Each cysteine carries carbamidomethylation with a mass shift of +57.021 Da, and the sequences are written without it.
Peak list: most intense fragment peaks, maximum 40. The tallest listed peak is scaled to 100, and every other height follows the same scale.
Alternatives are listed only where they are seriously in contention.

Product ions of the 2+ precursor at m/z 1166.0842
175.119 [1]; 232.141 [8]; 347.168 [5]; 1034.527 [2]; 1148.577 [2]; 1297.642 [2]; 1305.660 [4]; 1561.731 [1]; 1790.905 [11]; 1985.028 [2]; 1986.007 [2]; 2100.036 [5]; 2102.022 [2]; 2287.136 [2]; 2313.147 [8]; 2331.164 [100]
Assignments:
175.119 y1
232.141 y2
347.168 y3
1034.527 y9
1305.660 y11
1790.905 y16
1297.642 b13
2100.036 b20
1561.731 y14-17
2331.164 precursor
Potential peptides: {"ATGPVDIVTGDRDLFQLADDGR": "fairly high, 90%"}
Molecular formula: C99H159N29O36 | Calculated monoisotopic mass: 2330.1503 Da | Mass error: +1.5 ppm | Bond coverage: 6 of 21 | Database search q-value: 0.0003 | From protein: 5'-3' exonuclease (ypcP, A0ABY3ZAI6) | Taxon: Streptomyces rimosus

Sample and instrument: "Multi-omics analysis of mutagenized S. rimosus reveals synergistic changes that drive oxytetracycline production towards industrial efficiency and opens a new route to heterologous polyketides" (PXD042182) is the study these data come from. The sample analysed here came from Streptomyces rimosus subsp. rimosus. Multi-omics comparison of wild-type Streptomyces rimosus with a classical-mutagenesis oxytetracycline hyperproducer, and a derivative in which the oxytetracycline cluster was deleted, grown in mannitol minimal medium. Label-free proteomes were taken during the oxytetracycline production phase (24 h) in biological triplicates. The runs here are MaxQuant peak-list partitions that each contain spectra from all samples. Conditions of this sample: material: cells. Protease for the digest: trypsin. Acquired on Q Exactive HF. The peak lists were processed by MaxQuant, which moves fragments of known charge to their 1+ m/z.